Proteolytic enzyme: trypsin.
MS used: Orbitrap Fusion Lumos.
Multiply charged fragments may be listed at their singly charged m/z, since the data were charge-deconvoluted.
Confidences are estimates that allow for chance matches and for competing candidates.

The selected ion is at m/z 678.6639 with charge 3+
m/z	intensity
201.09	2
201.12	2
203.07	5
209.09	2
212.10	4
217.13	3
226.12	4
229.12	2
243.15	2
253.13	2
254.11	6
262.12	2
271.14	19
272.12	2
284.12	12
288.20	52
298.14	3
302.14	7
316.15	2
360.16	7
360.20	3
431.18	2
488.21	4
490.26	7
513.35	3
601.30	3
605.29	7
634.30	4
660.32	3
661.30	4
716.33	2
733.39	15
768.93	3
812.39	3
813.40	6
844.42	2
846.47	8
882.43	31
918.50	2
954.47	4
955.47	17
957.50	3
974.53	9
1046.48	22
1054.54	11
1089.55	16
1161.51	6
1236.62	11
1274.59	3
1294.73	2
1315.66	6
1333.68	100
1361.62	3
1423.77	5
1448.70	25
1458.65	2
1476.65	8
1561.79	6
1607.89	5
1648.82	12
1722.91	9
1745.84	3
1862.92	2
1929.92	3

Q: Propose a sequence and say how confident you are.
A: NGVDSLDPFDQIKDSDIR, almost certain, 99%

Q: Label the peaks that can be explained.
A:
int SL 201.12
int DS 203.07
int LD 229.12
a3 243.15
b3-H2O 253.13
b3-NH3 254.11
b3 271.14
int GVD 272.12
int VDS-H2O 284.12
y2 288.20
int DSL-H2O 298.14
int VDS 302.14
int DSL 316.15
int DPF 360.16
int DSLD 431.18
int PFDQ 488.21
y4 490.26
int PFDQI 601.30
y5 605.29
y6 733.39
y7 846.47
y15^2 882.43
y8-NH3 957.50
y8 974.53
y9 1089.55
y10 1236.62
y11-H2O 1315.66
y11 1333.68
y12 1448.70
y13 1561.79
y14 1648.82
y15-H2O 1745.84
y16 1862.92

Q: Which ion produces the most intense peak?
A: The ion at m/z 1333.68 is y11, corresponding to the last 11 residues (PFDQIKDSDIR), charge 1+.

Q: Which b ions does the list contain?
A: b3.

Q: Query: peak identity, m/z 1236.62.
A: What appears at m/z 1236.62 is y10, namely the last 10 residues (FDQIKDSDIR), charge 1+.

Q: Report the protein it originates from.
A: Vacuolar protein sorting-associated protein 1 (VPS1, P21576), residues 411 to 428.